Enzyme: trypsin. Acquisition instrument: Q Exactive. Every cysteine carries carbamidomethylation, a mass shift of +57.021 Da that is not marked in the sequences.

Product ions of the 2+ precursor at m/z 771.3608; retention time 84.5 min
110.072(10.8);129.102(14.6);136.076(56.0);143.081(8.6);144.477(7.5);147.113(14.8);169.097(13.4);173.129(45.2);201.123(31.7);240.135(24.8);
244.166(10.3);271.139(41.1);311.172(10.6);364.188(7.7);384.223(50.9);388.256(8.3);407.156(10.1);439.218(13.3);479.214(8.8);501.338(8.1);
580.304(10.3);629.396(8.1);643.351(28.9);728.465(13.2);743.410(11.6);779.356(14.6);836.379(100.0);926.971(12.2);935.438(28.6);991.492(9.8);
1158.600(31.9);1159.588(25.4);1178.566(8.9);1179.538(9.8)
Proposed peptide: SLYDQVGPDQYEK - high, 99%
Bonds covered: 8 of 12 | Measured neutral mass: 1540.707 Da
Assignments:
ion	m/z
y7	836.379
immonium Y	136.076
a2	173.129
b2	201.123
y8	935.438
y1	147.113
y1-H2O	129.102
y6	779.356
y3	439.218
internal YDQ	407.156
b4	479.214
b3	364.188